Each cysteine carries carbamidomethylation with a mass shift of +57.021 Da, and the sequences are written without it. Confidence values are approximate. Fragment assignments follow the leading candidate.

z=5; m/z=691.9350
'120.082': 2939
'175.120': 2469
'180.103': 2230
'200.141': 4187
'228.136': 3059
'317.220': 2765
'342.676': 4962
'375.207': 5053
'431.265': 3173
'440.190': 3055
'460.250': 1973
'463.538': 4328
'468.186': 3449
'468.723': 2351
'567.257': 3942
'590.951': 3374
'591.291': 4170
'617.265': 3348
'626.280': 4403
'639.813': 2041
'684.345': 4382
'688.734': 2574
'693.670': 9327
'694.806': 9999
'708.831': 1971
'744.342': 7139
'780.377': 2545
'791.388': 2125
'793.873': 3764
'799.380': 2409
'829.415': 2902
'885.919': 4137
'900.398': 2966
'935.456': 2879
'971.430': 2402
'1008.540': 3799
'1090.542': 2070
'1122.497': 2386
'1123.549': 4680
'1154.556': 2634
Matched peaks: 120.08 [immonium F]; 175.12 [y1]; 342.68 [y6^2+]; 440.19 [a4]; 460.25 [y4]; 463.54 [y12^3+]; 468.19 [b4]; 468.72 [y8^2+]; 567.26 [b5]; 590.95 [b16^3+]; 591.29 [b16^3+ iso1]; 617.27 [y11-H2O^2+]; 626.28 [y11^2+]; 684.35 [y6]; 694.81 [y12^2+]; 744.34 [y13^2+]; 791.39 [y21^3+]; 793.87 [y14^2+]; 799.38 [y7]; 885.92 [b16^2+]; 900.40 [b8]; 935.46 [b17^2+]; 971.43 [b9]; 1122.50 [y10]; 1123.55 [y30^3+]
Peptide candidates: {"SENHVFADAIGHHIQNVVVHEGEHDSHGS[Formyl]IR": "more likely than not, 75%", "SENHVFADAIGHHIQNVVVHEGEHDS[Formyl]HGSIR": "less likely, 10%", "anything else": "less likely, 15%"}
The site of the modification is ambiguous.
From protein: AT4G23670 protein (At4g23670, Q9SUR0) | Location: 26-56 | Protein's organism: Arabidopsis thaliana

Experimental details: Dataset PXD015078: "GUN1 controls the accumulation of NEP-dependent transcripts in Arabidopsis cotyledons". The sample is from Arabidopsis thaliana. Sample conditions: strain: Col-0; genotype: wild type; material: seedlings (cotyledons); treatment: lincomycin; time: 6 days after sowing; extract: soluble protein fraction. Proteins were proteolysed with trypsin. Mass spectrometer: Q Exactive.